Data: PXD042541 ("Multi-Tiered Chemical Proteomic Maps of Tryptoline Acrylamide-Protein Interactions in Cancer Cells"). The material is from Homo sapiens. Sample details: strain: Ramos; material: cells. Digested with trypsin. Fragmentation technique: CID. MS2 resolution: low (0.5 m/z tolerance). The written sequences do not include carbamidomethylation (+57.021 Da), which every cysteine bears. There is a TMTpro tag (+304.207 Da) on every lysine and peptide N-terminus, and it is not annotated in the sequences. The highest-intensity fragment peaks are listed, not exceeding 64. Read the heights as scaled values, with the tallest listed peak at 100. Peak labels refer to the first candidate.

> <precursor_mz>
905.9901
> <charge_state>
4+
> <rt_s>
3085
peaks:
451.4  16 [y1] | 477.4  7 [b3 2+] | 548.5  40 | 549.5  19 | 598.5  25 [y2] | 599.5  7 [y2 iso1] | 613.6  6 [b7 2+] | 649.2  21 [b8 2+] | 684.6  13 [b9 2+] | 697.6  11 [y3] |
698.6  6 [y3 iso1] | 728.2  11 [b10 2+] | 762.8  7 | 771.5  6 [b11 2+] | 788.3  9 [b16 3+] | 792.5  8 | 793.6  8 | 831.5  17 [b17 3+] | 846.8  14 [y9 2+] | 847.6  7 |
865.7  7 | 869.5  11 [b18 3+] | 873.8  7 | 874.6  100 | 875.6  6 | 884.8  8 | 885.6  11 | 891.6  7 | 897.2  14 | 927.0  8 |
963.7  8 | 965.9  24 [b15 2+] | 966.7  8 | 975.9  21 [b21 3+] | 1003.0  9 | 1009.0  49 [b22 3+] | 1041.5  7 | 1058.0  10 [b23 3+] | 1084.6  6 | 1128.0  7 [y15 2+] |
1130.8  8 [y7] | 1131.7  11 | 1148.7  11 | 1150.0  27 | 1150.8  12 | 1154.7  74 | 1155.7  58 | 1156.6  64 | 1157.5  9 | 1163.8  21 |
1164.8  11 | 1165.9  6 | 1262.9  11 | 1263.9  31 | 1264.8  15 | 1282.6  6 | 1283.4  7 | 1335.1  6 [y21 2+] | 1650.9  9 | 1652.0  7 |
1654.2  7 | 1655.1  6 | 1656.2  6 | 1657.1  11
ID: KSEAGSGAASSSGEDKENDGFVFK
Posterior probability: 99%
Mass error: +5.5 ppm | Matched intensity: 30% | Bonds covered: 13 of 23 | Protein: M-phase inducer phosphatase 2 (CDC25B, P30305) | Location: 177-200 | Measured neutral mass: 3619.931 Da | Order not shown by the fragments: K1-E3, A4-G7, S12-D15, D19-F21